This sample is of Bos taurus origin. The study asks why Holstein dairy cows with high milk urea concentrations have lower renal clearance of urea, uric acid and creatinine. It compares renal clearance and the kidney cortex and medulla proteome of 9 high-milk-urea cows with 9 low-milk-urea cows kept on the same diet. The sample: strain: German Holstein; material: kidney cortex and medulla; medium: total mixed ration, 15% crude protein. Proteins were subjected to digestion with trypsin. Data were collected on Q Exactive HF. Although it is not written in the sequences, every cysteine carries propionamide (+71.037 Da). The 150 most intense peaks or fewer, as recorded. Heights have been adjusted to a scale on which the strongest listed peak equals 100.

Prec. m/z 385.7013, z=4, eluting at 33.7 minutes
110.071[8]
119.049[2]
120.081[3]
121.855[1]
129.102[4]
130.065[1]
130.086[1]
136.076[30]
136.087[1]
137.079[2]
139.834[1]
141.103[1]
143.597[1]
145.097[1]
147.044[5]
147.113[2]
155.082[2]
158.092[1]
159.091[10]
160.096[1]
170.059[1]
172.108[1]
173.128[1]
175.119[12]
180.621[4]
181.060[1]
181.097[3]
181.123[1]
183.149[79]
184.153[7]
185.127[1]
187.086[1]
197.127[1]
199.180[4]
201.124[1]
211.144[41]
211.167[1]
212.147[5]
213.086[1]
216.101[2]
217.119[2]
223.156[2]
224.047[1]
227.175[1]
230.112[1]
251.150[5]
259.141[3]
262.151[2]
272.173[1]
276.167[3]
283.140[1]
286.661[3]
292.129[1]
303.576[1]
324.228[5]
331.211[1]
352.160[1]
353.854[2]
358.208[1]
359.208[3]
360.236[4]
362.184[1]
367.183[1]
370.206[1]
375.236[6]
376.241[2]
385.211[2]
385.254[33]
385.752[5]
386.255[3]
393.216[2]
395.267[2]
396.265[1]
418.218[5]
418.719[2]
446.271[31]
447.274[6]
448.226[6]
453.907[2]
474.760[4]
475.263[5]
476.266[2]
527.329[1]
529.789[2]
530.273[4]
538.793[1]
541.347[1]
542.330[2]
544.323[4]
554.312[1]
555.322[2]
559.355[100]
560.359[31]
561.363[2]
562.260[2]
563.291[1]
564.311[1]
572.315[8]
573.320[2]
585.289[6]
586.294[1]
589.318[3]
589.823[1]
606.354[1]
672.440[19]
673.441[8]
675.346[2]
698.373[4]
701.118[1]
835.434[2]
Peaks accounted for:
- 175.119: y1 +R
- 262.151: y2 +S
- 448.226: y3 +W
- 585.289: y4 +H
- 698.373: y5 +L
- 835.434: y6 +H
- 418.218: y6²⁺
- 474.760: y7²⁺ +L
- 538.793: y8²⁺ +Q
- 589.318: y9²⁺ +T
- 393.216: y9³⁺
- 292.129: b2 +YQ
- 158.092: y1-NH3
- 529.789: y8-H2O²⁺
- 530.273: y8-NH3²⁺
- 110.071: immonium H
- 136.076: immonium Y
- 159.091: immonium W
- 137.079: immonium Y iso1
- 160.096: immonium W iso1
- 418.719: y6²⁺ iso1
- 586.294: y4 iso1
- 589.823: y9²⁺ iso1
Sequence: YQATQLHLHWSR
Assignment confidence: 0.99
Formula: C70H102N22O18
Precursor error: +1.2 ppm
Matched intensity: 18%
Cleavages seen: 10 of 11
From protein: Carbonic anhydrase 4 (CA4, Q95323)
Location: 109-120
Stretches of unproven order: Y1-Q2